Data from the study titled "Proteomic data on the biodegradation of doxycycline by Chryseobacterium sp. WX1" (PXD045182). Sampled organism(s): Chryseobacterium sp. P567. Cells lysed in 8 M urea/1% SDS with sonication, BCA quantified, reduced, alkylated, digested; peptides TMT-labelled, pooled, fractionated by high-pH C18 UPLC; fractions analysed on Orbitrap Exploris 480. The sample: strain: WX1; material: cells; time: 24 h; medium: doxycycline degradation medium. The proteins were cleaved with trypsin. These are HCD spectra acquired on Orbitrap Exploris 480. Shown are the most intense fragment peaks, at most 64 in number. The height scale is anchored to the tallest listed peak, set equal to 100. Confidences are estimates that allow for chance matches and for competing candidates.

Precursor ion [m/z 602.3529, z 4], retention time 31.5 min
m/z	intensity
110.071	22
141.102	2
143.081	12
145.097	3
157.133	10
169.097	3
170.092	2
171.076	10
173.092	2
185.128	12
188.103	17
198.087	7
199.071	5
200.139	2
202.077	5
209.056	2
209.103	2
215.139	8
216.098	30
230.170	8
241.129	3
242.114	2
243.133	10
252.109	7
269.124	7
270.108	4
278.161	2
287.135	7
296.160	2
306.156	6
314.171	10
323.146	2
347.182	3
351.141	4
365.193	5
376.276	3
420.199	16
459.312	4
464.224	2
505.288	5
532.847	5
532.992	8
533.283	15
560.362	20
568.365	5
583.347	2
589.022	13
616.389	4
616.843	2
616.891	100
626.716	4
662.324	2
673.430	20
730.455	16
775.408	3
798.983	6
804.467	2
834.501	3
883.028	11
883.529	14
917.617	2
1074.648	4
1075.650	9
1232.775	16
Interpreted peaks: 110.071 [Imm-H]; 141.102 [int. PA-CO]; 145.097 [int. TA-CO]; 157.133 [int. AI-CO]; 169.097 [int. PA]; 173.092 [int. TA]; 185.128 [int. AI]; 188.103 [a2+]; 198.087 [b2-H2O+]; 199.071 [b2-NH3+]; 209.103 [int. AH]; 215.139 [int. IE-CO]; 216.098 [b2+]; 230.170 [whole tag]; 243.133 [int. IE]; 252.109 [int. HN]; 269.124 [b3-H2O+]; 270.108 [b3-NH3+]; 287.135 [b3+]; 296.160 [int. AIE-H2O]; 306.156 [int. PAH]; 314.171 [int. AIE]; 323.146 [int. AHN]; 365.193 [int. HNI]; 376.276 [y1+]; 420.199 [int. PAHN]; 459.312 [y4++]; 532.847 [y5++]; 532.992 [y10+++]; 533.283 [int. PAHNI]; 560.362 [y3+]; 568.365 [y6++]; 589.022 [y12+++]; 616.891 [y7++]; 626.716 [y13+++]; 673.430 [y8++]; 730.455 [y9++]; 798.983 [y10++]; 834.501 [y11++]; 883.028 [y12++]; 883.529 [y12++ iso1]; 917.617 [y4+]; 1232.775 [y7+]
Peptide call: NTAIEIPAHNIPAFK[+229.1629]PSK[+229.1629]
Confidence in the match: almost certain, 99%
Precursor error: -0.5 ppm
Bonds covered: 14 of 17
Measured neutral mass: 2405.382 Da